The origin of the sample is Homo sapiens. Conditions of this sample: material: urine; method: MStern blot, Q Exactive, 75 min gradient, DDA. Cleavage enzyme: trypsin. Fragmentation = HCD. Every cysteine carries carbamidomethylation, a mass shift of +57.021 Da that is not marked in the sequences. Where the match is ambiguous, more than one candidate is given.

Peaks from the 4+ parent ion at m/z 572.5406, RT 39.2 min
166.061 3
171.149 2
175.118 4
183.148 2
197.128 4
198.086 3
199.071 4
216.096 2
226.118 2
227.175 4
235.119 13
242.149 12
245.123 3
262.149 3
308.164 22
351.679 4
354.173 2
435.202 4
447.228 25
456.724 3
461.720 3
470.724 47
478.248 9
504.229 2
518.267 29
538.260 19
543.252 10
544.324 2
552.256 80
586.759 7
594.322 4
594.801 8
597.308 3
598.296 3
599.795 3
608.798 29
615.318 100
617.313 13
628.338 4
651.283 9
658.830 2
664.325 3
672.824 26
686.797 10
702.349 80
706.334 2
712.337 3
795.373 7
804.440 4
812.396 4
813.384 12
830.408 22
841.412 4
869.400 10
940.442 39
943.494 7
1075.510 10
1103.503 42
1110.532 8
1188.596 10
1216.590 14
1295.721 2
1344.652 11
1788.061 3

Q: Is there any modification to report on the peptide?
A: The answer is no.

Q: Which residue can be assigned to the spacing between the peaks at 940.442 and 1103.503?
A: A difference of 163.061 is observed; it matches tyrosine (Y), residue mass 163.063.

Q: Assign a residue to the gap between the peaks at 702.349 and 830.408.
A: Observed 128.059, residue mass 128.059, matched to glutamine (Q).

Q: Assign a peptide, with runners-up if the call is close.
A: PHSRPYMAYLQIQSPAGQSR (prob. 99%)

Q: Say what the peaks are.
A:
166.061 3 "?"
171.149 2 "?"
175.118 4 "y1"
183.148 2 "?"
197.128 4 "?"
198.086 3 "internal QS-H2O"
199.071 4 "?"
216.096 2 "internal QS"
226.118 2 "internal PAG"
227.175 4 "?"
235.119 13 "b2"
242.149 12 "internal LQ"
245.123 3 "y2-NH3"
262.149 3 "y2"
308.164 22 "y6^2"
351.679 4 "y7^2"
354.173 2 "internal PAGQ"
435.202 4 "b7^2"
447.228 25 "y4"
456.724 3 "?"
461.720 3 "b8-H2O^2"
470.724 47 "b8^2"
478.248 9 "b4"
504.229 2 "?"
518.267 29 "y5"
538.260 19 "?"
543.252 10 "b9-H2O^2"
544.324 2 "?"
552.256 80 "b9^2"
586.759 7 "?"
594.322 4 "?"
594.801 8 "?"
597.308 3 "y6-H2O"
598.296 3 "y6-NH3"
599.795 3 "b10-H2O^2"
608.798 29 "b10^2"
615.318 100 "y6"
617.313 13 "?"
628.338 4 "?"
651.283 9 "?"
658.830 2 "?"
664.325 3 "?"
672.824 26 "b11^2"
686.797 10 "?"
702.349 80 "y7"
706.334 2 "?"
712.337 3 "?"
795.373 7 "?"
804.440 4 "?"
812.396 4 "y8-H2O"
813.384 12 "y8-NH3"
830.408 22 "y8"
841.412 4 "a7"
869.400 10 "b7"
940.442 39 "b8"
943.494 7 "y9"
1075.510 10 "a9"
1103.503 42 "b9"
1110.532 8 "?"
1188.596 10 "a10"
1216.590 14 "b10"
1295.721 2 "?"
1344.652 11 "b11"
1788.061 3 "?"

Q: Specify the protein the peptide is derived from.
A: Cathepsin G (CTSG, P08311), residues 29 to 48.

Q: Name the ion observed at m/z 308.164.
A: m/z 308.164 = y6^2; the last 6 residues (PAGQSR), charge 2+.

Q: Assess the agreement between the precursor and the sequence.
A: By calculation the m/z is 572.5405, which means an error of +0.2 ppm.